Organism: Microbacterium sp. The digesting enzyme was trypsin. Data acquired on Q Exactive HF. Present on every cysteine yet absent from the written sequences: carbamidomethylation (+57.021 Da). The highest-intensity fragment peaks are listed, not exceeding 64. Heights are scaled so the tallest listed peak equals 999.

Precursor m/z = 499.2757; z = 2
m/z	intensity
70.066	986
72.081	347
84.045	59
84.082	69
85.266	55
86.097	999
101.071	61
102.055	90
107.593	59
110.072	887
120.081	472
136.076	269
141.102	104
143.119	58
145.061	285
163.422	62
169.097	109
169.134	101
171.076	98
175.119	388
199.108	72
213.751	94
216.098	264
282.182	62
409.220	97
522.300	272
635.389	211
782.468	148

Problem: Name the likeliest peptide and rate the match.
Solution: SGAFLLAYR (confidence 99%)

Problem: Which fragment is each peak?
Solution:
L/I immonium 86.097
F immonium 120.081
Y immonium 136.076
b2 145.061
y1 175.119
b3 216.098
y3 409.220
y4 522.300
y5 635.389

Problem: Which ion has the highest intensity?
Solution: mz=86.097; ion=L/I immonium; description=the immonium ion of leucine or isoleucine

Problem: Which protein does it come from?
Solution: DNA topoisomerase (PWF71_09225, A0AAJ5V6L3, Microbacterium maritypicum), residues 200 to 208; the same sequence is also encoded elsewhere (other genes: 3).